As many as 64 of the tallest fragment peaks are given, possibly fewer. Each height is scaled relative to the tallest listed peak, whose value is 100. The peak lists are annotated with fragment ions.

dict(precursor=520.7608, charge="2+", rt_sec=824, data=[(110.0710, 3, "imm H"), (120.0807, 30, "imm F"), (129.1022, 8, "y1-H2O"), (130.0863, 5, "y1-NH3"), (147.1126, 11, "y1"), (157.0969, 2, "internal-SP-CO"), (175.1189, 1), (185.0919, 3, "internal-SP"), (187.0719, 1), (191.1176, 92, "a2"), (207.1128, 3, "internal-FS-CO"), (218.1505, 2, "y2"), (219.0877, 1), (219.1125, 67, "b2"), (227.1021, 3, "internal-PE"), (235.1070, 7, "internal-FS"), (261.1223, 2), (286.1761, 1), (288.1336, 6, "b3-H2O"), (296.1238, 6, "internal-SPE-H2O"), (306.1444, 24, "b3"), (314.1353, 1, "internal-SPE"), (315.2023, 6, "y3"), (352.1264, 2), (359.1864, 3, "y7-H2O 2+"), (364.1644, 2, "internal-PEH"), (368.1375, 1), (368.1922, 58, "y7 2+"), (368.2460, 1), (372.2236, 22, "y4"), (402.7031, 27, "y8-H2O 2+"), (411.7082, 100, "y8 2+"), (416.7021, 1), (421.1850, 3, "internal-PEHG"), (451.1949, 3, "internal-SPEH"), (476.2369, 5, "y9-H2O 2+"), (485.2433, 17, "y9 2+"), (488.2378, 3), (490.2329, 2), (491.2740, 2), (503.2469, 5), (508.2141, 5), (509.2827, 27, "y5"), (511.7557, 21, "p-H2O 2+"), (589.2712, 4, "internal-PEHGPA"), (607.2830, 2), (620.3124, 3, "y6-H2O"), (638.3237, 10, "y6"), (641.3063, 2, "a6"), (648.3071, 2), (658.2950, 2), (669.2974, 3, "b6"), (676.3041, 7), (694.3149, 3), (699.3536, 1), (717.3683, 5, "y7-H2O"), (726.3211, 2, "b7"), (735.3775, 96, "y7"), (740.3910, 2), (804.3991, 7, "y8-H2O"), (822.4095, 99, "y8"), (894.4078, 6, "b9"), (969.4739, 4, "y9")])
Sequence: AFSPEHGPAK
Estimated probability: 0.99
Modified residues: none | Intensity explained: 94% | Backbone bonds with an ion: 9 of 9 | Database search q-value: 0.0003 | Order not fixed by the main ion series: none

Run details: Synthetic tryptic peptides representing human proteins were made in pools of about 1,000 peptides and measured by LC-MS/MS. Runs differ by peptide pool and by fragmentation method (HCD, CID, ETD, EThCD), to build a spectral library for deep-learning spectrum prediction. Conditions of this sample: run type: standard; material: synthetic tryptic peptide pool. Setup: Orbitrap Fusion ETD, HCD. The peptides are synthetic standards.